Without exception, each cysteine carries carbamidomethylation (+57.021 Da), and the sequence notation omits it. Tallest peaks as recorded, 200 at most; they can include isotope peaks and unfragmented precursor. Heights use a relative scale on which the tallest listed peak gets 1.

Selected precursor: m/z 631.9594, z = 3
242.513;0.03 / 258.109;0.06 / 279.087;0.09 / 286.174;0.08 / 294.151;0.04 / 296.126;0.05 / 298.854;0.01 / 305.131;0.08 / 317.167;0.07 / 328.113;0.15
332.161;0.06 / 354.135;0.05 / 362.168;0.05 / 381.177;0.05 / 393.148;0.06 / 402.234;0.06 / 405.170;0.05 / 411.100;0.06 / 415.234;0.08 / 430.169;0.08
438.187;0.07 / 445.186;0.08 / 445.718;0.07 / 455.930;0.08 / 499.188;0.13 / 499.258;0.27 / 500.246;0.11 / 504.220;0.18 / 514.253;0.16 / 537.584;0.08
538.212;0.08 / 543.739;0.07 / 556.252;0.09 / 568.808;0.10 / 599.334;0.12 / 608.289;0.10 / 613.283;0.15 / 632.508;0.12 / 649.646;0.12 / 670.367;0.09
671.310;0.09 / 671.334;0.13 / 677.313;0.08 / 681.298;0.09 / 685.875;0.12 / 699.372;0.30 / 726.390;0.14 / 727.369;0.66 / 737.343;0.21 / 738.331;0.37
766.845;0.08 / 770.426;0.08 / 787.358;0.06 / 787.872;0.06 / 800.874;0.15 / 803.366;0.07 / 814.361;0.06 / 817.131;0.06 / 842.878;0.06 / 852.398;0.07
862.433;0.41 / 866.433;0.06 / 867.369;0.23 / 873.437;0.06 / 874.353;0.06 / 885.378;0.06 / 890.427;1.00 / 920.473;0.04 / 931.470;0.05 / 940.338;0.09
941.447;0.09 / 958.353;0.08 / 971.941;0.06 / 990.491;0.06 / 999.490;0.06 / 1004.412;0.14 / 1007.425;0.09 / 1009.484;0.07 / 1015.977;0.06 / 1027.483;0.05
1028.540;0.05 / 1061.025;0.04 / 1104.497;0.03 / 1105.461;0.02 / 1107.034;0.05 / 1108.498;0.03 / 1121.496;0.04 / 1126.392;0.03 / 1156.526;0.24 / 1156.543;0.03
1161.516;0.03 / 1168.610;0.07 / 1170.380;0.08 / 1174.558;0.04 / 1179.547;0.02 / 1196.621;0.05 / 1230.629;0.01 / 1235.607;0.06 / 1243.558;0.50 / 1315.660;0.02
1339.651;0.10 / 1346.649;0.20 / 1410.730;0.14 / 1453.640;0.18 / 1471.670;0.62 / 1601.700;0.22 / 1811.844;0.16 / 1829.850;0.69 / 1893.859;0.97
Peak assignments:
  294.151 y2 +M[+15.9949]K
  538.212 y4 +DE
  738.331 y6 +SI
  867.369 y7 +E
  1004.412 y8 +H
  499.258 b4
  727.369 b6 +VE
  890.427 b7 +Y
  445.718 b7(2+)
  1027.483 b8 +H
  514.253 b8(2+)
  1156.543 b9 +E
  1243.558 b10 +S
  1471.670 b12 +ID
  405.170 y3-H2O
  803.366 y7-CH4SO
  1009.484 b8-H2O
  613.283 b10-H2O(2+)
  1453.640 b12-H2O
  699.372 a6
  862.433 a7
  999.490 a8
  1893.859 p
  354.135 int HES
  430.169 int EYH
  445.186 int ESID
Matches:
1. RLNDVEYHESIDEM[+15.9949]K | very strong, 99%
Molecular formula: C79H124N22O30S; Bonds covered: 9 of 14; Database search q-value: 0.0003

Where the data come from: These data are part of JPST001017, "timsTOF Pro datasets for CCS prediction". Source organism: Escherichia coli. Recorded for this sample: run type: fraction series; extract: tryptic digest, SCX StageTip fractionation; fraction: SCX fraction 1. Enzyme used for proteolysis: trypsin. Instrument for these spectra: timsTOF Pro.